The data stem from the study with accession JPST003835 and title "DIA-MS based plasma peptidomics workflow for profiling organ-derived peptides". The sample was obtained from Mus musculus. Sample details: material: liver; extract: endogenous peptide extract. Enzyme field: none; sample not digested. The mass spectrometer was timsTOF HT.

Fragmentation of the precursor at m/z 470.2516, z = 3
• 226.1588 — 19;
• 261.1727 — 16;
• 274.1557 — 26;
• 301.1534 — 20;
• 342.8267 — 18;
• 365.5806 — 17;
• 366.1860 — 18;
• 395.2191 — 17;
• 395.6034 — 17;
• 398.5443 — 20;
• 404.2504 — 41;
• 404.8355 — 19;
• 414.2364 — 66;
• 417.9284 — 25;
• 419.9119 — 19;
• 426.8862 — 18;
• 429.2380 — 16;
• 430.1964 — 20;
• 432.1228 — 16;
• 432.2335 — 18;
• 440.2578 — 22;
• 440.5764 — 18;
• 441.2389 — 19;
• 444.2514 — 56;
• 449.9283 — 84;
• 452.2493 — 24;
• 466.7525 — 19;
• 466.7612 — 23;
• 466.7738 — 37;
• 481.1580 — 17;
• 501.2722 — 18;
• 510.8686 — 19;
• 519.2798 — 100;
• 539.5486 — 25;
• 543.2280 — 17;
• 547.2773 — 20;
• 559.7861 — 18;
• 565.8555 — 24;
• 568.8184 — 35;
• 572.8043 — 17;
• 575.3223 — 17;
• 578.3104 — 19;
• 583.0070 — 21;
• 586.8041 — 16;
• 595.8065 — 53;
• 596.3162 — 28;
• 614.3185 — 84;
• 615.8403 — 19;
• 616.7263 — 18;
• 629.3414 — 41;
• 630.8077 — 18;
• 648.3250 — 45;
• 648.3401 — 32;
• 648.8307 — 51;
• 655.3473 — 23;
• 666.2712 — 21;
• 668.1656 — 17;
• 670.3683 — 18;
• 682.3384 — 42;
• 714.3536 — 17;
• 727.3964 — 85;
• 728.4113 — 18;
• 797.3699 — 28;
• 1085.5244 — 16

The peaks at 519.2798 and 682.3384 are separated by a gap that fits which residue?
That is a gap of 163.0586, so it matches tyrosine (Y) (residue mass 163.0633).

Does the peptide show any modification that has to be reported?
No, none to report.

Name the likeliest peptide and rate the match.
1. LPKSVSDYDGKLS 99%

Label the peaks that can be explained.
m/z 404.2504: y4
m/z 519.2798: y5
m/z 682.3384: y6
m/z 797.3699: y7
m/z 648.3250: y12(2+)
m/z 727.3964: b7
m/z 595.8065: b11(2+)
m/z 501.2722: y5-H2O
m/z 586.8041: b11-H2O(2+)
m/z 301.1534: int. DGK
m/z 414.2364: int. DGKL
m/z 481.1580: int. SDYD
m/z 614.3185: int. PKSVSD
m/z 648.8307: y12(2+) 13C

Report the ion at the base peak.
m/z 519.2798: y5, the last 5 residues (DGKLS), charge 1+.